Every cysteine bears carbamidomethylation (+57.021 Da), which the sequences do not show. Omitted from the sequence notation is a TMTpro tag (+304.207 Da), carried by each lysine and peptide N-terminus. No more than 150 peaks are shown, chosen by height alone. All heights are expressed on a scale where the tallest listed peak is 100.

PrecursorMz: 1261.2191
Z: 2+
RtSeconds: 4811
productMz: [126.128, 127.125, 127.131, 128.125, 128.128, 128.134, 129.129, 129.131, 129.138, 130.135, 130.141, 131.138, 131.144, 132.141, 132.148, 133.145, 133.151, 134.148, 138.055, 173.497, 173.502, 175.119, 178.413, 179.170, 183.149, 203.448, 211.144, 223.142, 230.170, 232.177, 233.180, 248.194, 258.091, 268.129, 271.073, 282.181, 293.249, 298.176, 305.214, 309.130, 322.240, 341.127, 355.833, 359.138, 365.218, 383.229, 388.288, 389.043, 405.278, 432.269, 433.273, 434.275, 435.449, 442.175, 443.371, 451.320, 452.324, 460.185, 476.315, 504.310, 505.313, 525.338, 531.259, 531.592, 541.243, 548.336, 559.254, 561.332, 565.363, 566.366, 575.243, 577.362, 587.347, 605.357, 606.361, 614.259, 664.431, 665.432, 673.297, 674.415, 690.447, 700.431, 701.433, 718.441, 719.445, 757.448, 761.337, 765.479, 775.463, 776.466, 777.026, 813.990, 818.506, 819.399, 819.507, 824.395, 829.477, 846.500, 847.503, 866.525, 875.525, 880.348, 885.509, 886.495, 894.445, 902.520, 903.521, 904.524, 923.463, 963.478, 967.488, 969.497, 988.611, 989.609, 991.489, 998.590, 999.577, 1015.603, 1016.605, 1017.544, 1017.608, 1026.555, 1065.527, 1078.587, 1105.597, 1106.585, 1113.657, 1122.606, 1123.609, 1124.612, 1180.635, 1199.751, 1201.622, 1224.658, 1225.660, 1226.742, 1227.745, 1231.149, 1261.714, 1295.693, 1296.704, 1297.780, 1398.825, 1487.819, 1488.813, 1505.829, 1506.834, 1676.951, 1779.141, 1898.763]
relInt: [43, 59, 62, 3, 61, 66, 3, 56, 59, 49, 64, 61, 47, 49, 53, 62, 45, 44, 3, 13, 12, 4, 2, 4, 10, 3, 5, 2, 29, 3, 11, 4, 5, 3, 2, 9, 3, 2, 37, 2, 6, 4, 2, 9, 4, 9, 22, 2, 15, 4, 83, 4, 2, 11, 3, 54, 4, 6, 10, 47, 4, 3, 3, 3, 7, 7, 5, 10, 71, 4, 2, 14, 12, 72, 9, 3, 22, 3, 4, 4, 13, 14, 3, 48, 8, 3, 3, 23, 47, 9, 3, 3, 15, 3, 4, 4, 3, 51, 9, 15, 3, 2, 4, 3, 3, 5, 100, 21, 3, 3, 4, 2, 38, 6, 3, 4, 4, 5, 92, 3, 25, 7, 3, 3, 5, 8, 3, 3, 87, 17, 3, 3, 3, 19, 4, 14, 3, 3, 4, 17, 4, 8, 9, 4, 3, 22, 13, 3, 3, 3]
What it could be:
  QATLGAGLPIATPCTTVNK [99%]
Monoisotopic mass: 2520.4231 Da
Mass error: +0.2 ppm
Share of listed intensity explained: 89%
Bonds covered: 18 of 18
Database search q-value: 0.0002
Protein: Acetyl-CoA acetyltransferase, mitochondrial (Acat1, P17764)
Position in protein: 103-121
Organism: Rattus norvegicus
Observed mass: 2520.424 Da
Marked peaks: 903.521 (b(7)), 1016.605 (b(8)), 1123.609 (y(7)), 433.273 (b(1)), 605.357 (b(3)), 565.363 (y(2)), 128.134 (reporter ion), 130.141 (reporter ion), 133.145 (reporter ion), 127.131 (reporter ion), 131.138 (reporter ion), 128.128 (reporter ion), 129.138 (reporter ion), 127.125 (reporter ion), 129.131 (reporter ion), 451.320 (y(1)), 132.148 (reporter ion), 846.500 (b(6)), 132.141 (reporter ion), 130.135 (reporter ion), 718.441 (b(4)), 504.310 (b(2)), 131.144 (reporter ion), 775.463 (b(5)), 133.151 (reporter ion), 134.148 (reporter ion), 126.128 (reporter ion), 988.611 (a(8)), 305.214 (whole tag), 1017.608 (b(8) isotope), 765.479 (y(4)), 1505.829 (y(11)), 664.431 (y(3)), 904.524 (b(7) isotope), 1224.658 (y(8)), 1124.612 (y(7) isotope), 1295.693 (y(9)), 405.278 (a(1)), 818.506 (a(6)), 866.525 (y(5)), 700.431 (b(4)-H2O), 577.362 (a(3)), 1226.742 (b(10)), 690.447 (a(4)), 1506.834 (y(11) isotope), 587.347 (b(3)-H2O), 476.315 (a(2)), 183.149 (int. LP-CO), 359.138 (int. TPC), 776.466 (b(5) isotope), 1398.825 (b(12)), 282.181 (int. PIA), 383.229 (int. PIAT), 606.361 (b(3) isotope), 847.503 (b(6) isotope), 1106.585 (y(7)-NH3), 719.445 (b(4) isotope), 1297.780 (b(11)), 548.336 (y(2)-NH3), 1026.555 (y(6)), 989.609 (a(8) isotope), 460.185 (int. TPCT), 211.144 (int. LP), 559.254 (int. PCTTV), 258.091 (int. PC), 1105.597 (y(7)-H2O), 1296.704 (y(9) isotope), 998.590 (b(8)-H2O), 452.324 (y(1) isotope), 341.127 (int. TPC-H2O), 819.507 (a(6) isotope), 505.313 (b(2) isotope), 1487.819 (y(11)-H2O), 999.577 (b(8)-NH3), 1225.660 (y(8) isotope), 885.509 (b(7)-H2O), 673.297 (int. PCTTVN), 566.366 (y(2) isotope), 434.275 (b(1) isotope), 886.495 (b(7)-NH3), 128.125 (reporter ion), 129.129 (reporter ion), 1488.813 (y(11)-H2O isotope), 1113.657 (b(9)), 665.432 (y(3) isotope), 701.433 (b(4)-H2O isotope), 829.477 (b(6)-NH3), 1227.745 (b(10) isotope), 875.525 (a(7)), 757.448 (b(5)-H2O)

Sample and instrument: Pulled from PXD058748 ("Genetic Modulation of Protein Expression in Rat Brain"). The origin of the sample is Rattus norvegicus. Experimental condition: material: whole brain. Proteins were cut into peptides with trypsin. Run on Orbitrap Fusion, fragmented with HCD.